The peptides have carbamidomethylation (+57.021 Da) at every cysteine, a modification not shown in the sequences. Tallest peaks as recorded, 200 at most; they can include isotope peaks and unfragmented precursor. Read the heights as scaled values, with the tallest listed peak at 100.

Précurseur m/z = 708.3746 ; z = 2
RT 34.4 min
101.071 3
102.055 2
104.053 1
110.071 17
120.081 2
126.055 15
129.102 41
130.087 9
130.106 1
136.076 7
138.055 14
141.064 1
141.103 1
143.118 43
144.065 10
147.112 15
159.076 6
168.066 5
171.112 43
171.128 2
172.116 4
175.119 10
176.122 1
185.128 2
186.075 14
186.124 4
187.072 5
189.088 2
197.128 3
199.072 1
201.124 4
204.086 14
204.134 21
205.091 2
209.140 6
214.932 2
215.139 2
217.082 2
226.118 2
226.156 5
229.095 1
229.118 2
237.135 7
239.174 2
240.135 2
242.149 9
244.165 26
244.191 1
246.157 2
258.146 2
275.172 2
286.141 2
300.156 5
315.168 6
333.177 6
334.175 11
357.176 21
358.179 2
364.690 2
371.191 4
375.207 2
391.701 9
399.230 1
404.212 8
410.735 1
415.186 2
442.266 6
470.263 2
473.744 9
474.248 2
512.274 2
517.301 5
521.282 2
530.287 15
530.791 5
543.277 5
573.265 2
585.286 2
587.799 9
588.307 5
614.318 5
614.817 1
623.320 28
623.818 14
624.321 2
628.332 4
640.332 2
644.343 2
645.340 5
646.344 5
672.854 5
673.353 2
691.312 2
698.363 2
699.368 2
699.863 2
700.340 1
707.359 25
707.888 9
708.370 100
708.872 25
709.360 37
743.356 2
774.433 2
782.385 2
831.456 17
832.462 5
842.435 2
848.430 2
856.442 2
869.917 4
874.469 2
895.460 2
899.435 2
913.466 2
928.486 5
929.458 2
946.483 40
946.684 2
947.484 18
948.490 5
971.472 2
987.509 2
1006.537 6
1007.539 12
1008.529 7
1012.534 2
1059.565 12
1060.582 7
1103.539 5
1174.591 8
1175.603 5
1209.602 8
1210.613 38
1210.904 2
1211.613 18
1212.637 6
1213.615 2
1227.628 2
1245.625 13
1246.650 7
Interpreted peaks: 147.112 -> y1 +K, 204.134 -> y2 +G, 333.177 -> y3 +E, 404.212 -> y4 +A, 517.301 -> y5 +I, 774.433 -> y7 +KE, 831.456 -> y8 +G, 946.483 -> y9 +N(+0.98), 473.744 -> y9(2+), 1059.565 -> y10 +L, 530.287 -> y10(2+), 1174.591 -> y11 +D, 587.799 -> y11(2+), 1245.625 -> y12 +A, 623.320 -> y12(2+), 672.854 -> y13(2+) +V, 171.112 -> b2 +AV, 242.149 -> b3 +A, 357.176 -> b4 +D, 470.263 -> b5 +L, 585.286 -> b6 +N(+0.98), 1012.534 -> b10, 129.102 -> y1-18, 130.087 -> y1-17, 186.124 -> y2-18, 315.168 -> y3-18, 628.332 -> y6-18, 929.458 -> y9-17, 521.282 -> y10-18(2+), 1227.628 -> y12-18, 614.318 -> y12-18(2+), 143.118 -> a2, 442.266 -> a5, 699.368 -> precursor-18(2+), 699.863 -> precursor-17(2+), 708.370 -> precursor(2+), 159.076 -> int AD-28, 185.128 -> int IA, 187.072 -> int AD, 201.124 -> int DL-28, 229.118 -> int DL, 240.135 -> int KE-18, 258.146 -> int KE, 286.141 -> int VAD, 300.156 -> int ADL, 371.191 -> int IAEG, 102.055 -> imm E, 130.106 -> y1-18 M+1, 172.116 -> b2 M+1, 358.179 -> b4 M+1, 474.248 -> y9(2+) M+1, 530.791 -> y10(2+) M+1, 614.817 -> y12-18(2+) M+1, 623.818 -> y12(2+) M+1, 624.321 -> y12(2+) M+2, 673.353 -> y13(2+) M+1, 708.872 -> precursor(2+) M+1, 832.462 -> y8 M+1, 947.484 -> y9 M+1, 948.490 -> y9 M+2, 1175.603 -> y11 M+1
Ranking: {"AVADLN(+0.98)GKEIAEGK": "99%"}
Precursor error: +3.0 ppm; Share of listed intensity explained: 58%; Bonds covered: 12 of 13; Measured neutral mass: 1414.735 Da

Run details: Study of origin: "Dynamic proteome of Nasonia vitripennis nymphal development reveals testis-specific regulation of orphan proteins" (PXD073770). The sample derives from Nasonia vitripennis. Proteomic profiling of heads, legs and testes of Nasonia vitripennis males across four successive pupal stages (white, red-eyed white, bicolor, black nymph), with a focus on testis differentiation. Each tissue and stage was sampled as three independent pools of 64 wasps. For digestion, trypsin was used. Spectrometer: Q Exactive HF.